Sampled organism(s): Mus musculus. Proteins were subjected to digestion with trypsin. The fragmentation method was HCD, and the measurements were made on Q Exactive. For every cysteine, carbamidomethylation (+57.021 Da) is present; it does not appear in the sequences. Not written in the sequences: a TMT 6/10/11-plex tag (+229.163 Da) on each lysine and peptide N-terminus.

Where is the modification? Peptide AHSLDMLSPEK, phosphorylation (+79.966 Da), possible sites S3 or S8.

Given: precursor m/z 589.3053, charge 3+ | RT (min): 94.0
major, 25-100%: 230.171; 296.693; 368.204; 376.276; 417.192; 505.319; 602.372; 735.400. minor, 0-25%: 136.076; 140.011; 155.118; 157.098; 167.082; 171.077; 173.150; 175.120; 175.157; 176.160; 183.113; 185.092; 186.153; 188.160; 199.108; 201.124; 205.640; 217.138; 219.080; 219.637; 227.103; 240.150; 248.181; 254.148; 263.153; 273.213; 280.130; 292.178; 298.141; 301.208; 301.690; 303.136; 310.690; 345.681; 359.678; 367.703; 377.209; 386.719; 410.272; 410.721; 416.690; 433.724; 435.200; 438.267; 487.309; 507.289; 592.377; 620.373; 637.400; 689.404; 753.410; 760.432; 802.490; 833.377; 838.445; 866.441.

The peptide is AHS(+79.97)LDMLSPEK, with the modification on S3. Take b3++ at 303.136, b5++ at 417.192 and y4 at 689.404: this evidence fits S3 and not S8.

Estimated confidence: 0.99
Peak labels: 368.204 [b5-H3PO4++], 417.192 [b5++], 376.276 [y1], 230.171 [intact tag], 602.372 [y3], 735.400 [b5-H3PO4], 505.319 [y2], 254.148 [b3-H3PO4++], 507.289 [b3-H3PO4], 689.404 [y4], 301.208 [b1], 310.690 [b4-H3PO4++], 438.267 [b2], 301.690 [y3++], 219.637 [b2++], 303.136 [b3++], 199.108 [internal-PE-CO], 487.309 [y2-H2O], 273.213 [a1], 410.272 [a2], 866.441 [b6-H3PO4], 620.373 [b4-H3PO4], 157.098 [internal-SP-CO], 433.724 [b6-H3PO4++], 833.377 [b5], 201.124 [internal-LS], 185.092 [internal-SP], 183.113 [internal-LS-H2O], 802.490 [y5], 227.103 [internal-PE], 359.678 [b4++], 167.082 [internal-SP-H2O]